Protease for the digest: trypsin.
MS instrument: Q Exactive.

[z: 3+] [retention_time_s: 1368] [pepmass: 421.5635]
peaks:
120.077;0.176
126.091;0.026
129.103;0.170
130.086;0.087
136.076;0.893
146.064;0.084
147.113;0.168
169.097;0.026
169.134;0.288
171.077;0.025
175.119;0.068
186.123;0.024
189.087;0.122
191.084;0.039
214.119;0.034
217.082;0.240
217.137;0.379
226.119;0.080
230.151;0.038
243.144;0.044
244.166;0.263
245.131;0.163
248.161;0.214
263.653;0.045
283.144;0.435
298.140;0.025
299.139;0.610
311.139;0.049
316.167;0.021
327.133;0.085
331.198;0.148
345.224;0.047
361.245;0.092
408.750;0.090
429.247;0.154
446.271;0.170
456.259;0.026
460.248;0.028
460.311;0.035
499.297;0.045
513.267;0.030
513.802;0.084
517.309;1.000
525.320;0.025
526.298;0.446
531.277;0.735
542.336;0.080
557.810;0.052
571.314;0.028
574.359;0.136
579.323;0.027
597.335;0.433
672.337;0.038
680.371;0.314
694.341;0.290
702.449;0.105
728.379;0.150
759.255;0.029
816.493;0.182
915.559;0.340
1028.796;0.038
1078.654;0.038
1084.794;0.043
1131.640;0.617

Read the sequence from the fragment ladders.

The precursor ion at m/z 421.5635 carries charge 3+, so its neutral mass is 1261.669 Da.

The y series is read from the C-terminus and starts from water plus a proton (19.018):
y1 147.113: +128.095 = K
y2 248.161: +101.048 = T
y3 361.245: +113.084 = L/I
y4 460.311: +99.066 = V
y5 574.359: +114.048 = N
y6 702.449: +128.090 = K
y7 816.493: +114.044 = N
y8 915.559: +99.066 = V
y10 1131.640: +216.081 = a gap (could be D + T, or E + S, in either order)
MH+ exceeds the last y ion by 131.04, corresponding to M

Sequence with mass gaps: M[216.081]VNKNVLTK. Each L may be isoleucine.

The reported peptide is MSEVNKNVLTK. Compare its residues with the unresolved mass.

- SE: calculated 216.075, observed 216.081
Its calculated mass is 1261.670 Da, and the precursor gives 1261.669.

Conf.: very strong, 99%
Peaks accounted for:
129.103 → y1-H2O
130.086 → y1-NH3
147.113 → y1
191.084 → a2
230.151 → y2-H2O
248.161 → y2
361.245 → y3
408.750 → y7++
456.259 → internal-VNKN
460.311 → y4
513.802 → y9-H2O++
557.810 → y10-NH3++
574.359 → y5
702.449 → y6
816.493 → y7
915.559 → y8
1131.640 → y10